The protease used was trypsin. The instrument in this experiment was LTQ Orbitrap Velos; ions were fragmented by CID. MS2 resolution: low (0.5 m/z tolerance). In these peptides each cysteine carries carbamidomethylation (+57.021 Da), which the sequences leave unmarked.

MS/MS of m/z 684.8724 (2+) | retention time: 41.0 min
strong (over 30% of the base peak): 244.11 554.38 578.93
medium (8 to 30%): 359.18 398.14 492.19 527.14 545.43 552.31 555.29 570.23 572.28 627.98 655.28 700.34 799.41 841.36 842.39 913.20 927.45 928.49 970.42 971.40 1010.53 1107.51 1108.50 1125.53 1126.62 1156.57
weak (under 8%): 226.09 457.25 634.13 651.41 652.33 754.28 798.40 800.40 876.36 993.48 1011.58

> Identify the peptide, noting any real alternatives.
LVTQQVQNVDPK 0.90

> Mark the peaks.
226.09	y2-H2O
244.11	y2
359.18	y3
552.31	b5-H2O
570.23	b5
572.28	y5
578.93	y10^2+
651.41	b6-H2O
700.34	y6
799.41	y7
800.40	y7 13C
927.45	y8
928.49	y8 13C
993.48	b9-NH3
1010.53	b9
1011.58	b9 13C
1107.51	b10-H2O
1125.53	b10
1126.62	b10 13C
1156.57	y10

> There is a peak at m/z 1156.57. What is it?
Ion y10 is the peak at m/z 1156.57: the last 10 residues (TQQVQNVDPK), charge 1+.

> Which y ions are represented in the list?
y2, y3, y5, y6, y7, y8 and y10.